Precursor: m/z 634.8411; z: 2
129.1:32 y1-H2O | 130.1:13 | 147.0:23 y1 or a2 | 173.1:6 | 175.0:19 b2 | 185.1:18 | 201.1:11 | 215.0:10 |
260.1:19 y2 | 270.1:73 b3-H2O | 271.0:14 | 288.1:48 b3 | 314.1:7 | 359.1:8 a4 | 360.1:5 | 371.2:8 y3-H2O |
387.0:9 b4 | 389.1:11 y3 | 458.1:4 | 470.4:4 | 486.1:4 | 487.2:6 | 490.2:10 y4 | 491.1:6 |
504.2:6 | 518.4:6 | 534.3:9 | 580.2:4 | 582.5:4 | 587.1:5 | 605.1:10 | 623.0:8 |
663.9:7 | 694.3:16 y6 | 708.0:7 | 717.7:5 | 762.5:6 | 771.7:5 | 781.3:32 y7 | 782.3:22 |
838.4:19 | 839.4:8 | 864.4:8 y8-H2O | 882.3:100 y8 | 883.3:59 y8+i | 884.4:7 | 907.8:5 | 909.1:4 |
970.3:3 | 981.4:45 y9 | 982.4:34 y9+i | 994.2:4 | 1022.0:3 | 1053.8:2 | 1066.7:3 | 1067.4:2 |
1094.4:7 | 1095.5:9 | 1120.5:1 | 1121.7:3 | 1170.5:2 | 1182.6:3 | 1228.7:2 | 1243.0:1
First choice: SSLVTSGFTELK [confident]
Modified residues: none
Elemental formula: C56H93N13O20
Calculated monoisotopic mass: 1267.6660 Da
Neutral mass: 1267.668 Da

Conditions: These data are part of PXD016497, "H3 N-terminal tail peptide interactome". The biological material was derived from Xenopus laevis. Conditions of this sample: material: egg extract; extract: biotinylated H3.3 N-terminal tail peptide pull-down, streptavidin beads. Enzyme used for proteolysis: trypsin. Run on Orbitrap Fusion, fragmented with HCD. Fragments were measured at unit resolution, so match them within 0.5 m/z.